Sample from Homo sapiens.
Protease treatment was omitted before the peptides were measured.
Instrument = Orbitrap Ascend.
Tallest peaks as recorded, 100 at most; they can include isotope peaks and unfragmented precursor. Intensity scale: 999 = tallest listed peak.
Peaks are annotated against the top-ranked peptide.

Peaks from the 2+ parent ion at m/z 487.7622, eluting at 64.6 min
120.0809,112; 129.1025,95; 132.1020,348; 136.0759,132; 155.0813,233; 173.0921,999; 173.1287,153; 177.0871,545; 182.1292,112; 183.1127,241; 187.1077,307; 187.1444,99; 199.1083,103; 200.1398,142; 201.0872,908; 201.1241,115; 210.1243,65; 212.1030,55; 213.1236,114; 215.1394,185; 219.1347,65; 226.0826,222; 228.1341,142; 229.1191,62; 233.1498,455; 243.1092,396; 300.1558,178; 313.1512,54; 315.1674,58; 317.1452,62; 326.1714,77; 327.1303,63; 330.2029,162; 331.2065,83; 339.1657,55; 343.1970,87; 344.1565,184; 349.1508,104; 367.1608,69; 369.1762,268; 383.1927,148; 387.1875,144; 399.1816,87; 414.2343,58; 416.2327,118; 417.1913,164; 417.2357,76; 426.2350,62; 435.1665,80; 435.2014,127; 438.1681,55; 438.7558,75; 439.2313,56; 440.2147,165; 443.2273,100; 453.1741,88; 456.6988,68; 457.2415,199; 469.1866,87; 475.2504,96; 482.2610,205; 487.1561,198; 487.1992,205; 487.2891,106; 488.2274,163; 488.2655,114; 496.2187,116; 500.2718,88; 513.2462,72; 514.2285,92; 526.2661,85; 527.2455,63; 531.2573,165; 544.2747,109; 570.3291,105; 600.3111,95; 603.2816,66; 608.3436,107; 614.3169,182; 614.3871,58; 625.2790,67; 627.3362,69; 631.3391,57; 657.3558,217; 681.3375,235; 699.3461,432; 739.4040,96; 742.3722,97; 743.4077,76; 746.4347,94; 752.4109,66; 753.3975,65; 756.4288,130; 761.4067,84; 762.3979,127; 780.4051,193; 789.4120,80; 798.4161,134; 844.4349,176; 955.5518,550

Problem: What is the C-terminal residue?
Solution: L/I (leucine or isoleucine).

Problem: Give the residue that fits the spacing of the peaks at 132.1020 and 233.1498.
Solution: The separation is 101.0478, consistent with threonine (T) at residue mass 101.0477.

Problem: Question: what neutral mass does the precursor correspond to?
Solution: It is 973.510 Da, since (m/z − 1.00728) × 2 gives that value.

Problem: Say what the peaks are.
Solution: 132.1020 y1 +I | 233.1498 y2 +T | 475.2504 y4 +NQ | 201.0872 b2 +AE | 300.1558 b3 +V | 387.1875 b4 +S | 500.2718 b5 +I | 614.3169 b6 +N | 742.3722 b7 +Q | 215.1394 y2-H2O | 343.1970 y3-H2O | 457.2415 y4-H2O | 570.3291 y5-H2O | 657.3558 y6-H2O | 756.4288 y7-H2O | 369.1762 b4-H2O | 482.2610 b5-H2O | 173.0921 a2 | 315.1674 internal-SIN | 344.1565 internal-NQT | 414.2343 internal-VSIN | 443.2273 internal-SINQ

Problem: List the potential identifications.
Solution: AEVSINQTI 99%

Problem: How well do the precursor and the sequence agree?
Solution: The deviation from the calculated m/z of 487.7613 is +1.9 ppm.

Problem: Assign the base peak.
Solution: m/z 173.0921 is identified as a2, representing the first 2 residues (AE), charge 1+, minus CO.

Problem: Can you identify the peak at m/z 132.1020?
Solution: m/z 132.1020: y1, the last residue (I), charge 1+.

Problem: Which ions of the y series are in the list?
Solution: y1, y2 and y4.